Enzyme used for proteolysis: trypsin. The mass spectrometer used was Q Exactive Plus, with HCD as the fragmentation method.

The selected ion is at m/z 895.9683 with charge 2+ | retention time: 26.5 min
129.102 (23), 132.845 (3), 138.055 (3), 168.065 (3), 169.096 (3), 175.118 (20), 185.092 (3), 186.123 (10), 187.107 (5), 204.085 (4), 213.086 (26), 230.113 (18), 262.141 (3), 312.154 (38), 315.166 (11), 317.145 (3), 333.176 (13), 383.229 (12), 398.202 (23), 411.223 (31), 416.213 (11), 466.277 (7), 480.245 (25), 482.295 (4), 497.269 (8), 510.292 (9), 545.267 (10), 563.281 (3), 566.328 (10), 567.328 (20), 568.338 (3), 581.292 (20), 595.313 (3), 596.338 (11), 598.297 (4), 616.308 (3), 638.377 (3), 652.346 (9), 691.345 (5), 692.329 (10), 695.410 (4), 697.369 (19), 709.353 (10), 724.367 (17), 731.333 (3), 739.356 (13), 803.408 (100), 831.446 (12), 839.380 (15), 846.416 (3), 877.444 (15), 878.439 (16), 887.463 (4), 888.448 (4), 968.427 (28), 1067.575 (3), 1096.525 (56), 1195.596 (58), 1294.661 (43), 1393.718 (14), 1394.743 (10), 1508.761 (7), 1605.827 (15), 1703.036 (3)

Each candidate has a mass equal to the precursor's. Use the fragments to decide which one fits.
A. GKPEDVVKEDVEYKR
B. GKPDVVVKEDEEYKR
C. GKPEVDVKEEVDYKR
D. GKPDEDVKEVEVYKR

Selected: B, GKPDVVVKEDEEYKR.

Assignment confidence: 99%
Marked peaks: b2-NH3 = 169.096, y1 = 175.118, PD-CO internal = 185.092, b2 = 186.123, PD internal = 213.086, PDV internal = 312.154, b4 = 398.202, PDVV internal = 411.223, y3 = 466.277, b5-NH3 = 480.245, b5 = 497.269, PDVVV internal = 510.292, y4 = 595.313, b6 = 596.338, y9²⁺ = 598.297, b7 = 695.410, y11²⁺ = 697.369, y5 = 724.367, y13²⁺ = 803.408, y6 = 839.380, precursor-NH3²⁺ = 887.463, y7 = 968.427, b10 = 1067.575, y8 = 1096.525, y9 = 1195.596, y10 = 1294.661, y11 = 1393.718, y12 = 1508.761, y13 = 1605.827